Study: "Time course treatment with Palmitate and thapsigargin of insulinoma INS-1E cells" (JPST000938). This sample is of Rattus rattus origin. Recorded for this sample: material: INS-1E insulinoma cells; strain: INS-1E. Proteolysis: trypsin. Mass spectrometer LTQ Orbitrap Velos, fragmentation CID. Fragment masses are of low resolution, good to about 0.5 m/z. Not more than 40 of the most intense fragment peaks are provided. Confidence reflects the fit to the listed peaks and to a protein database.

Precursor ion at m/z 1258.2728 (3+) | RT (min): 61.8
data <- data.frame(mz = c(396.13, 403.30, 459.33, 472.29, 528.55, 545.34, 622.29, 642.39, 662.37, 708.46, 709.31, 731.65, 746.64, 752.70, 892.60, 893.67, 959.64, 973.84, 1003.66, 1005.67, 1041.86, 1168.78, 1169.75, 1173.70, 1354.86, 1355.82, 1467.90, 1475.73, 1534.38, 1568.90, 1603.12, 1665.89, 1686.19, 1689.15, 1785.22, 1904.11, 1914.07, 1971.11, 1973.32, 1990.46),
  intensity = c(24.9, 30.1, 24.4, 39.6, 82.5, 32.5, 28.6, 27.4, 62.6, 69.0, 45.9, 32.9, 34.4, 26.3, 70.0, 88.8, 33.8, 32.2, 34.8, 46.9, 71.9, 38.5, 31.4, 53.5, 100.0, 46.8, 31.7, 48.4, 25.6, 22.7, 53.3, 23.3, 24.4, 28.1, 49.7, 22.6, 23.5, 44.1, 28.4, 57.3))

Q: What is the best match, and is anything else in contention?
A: (itraq8)-VEELEHC(cam)C(cam)IQLSGETDTIGEYIALYQNQR [99%]

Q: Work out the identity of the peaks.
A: y4 = 545.34, y5 +Y = 708.46, y7 +AL = 892.60, y8 +I = 1005.67, y9 +Y = 1168.78, y11 +GE = 1354.86, y12 +I = 1467.90, y13 +T = 1568.90, y16 +ETD = 1914.07, y17 +G = 1971.11, b3 +(itraq8)-VEE = 662.37, y14-H2O = 1665.89, a7 = 1173.70, y9 M+1 = 1169.75, y11 M+1 = 1355.82

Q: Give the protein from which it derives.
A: Golgin subfamily A member 2 (Golga2, Q62839, Rattus norvegicus), residues 822 to 850.

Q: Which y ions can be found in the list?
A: y4, y5, y7, y8, y9, y11, y12, y13, y16 and y17.

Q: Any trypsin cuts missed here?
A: None present.

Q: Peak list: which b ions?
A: b3.